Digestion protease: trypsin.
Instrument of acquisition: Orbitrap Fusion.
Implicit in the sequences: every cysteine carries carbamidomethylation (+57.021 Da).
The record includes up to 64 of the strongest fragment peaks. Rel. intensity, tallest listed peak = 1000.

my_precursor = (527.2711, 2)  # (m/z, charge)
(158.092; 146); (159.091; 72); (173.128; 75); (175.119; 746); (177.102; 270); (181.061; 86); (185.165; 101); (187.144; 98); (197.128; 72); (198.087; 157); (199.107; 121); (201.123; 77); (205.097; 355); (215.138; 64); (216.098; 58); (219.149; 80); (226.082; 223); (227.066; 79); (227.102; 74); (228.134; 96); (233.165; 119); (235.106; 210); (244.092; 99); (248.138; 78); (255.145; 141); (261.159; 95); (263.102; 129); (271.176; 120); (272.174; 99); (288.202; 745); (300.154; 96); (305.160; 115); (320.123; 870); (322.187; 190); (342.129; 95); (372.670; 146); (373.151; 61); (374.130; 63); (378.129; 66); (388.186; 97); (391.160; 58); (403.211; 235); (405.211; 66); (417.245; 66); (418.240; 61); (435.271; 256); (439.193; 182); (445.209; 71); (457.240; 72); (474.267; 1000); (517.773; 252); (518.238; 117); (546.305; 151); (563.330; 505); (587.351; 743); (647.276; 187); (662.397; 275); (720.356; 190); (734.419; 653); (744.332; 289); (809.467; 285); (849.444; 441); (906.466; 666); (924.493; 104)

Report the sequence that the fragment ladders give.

Neutral precursor mass: 1052.528 Da, from m/z 527.2711 at charge 2+.

The y ladder begins at 19.018 (water plus a proton) and is read from the C-terminus:
y1 175.119: +156.101 = R
y2 288.202: +113.083 = L/I
y3 417.245: +129.043 = E
y4 474.267: +57.022 = G
y5 587.351: +113.084 = L/I
y6 734.419: +147.068 = F
y7 849.444: +115.025 = D
y8 906.466: +57.022 = G
MH+ - last y ion: 147.07 = F

The b ions, taken from the N-terminus, build up from a proton (1.007):
b2 205.097: +204.090 = a gap (could be F + G, in either order)
b3 320.123: +115.026 = D

The assignment is FGDFLGEIR, and calculation gives its mass as 1052.529 Da. Caveat: nothing in these steps tells L from I.

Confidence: 0.99
Annotated peaks: 474.267: y4; 320.123: b3; 175.119: y1; 288.202: y2; 587.351: y5; 906.466: y8; 734.419: y6; 849.444: y7; 205.097: b2; 177.102: a2; 235.106: int(DF-CO); 158.092: y1-NH3; 263.102: int(DF); 271.176: y2-NH3; 233.165: int(FL-CO); 300.154: int(LGE); 261.159: int(FL); 457.240: y4-NH3; 417.245: y3
Probable second peptide in the scan: QDFVQLFR (2+), giving 244.092: b2; 322.187: y2; 391.160: b3; 435.271: y3; 563.330: y4; 662.397: y5; 809.467: y6; 924.493: y7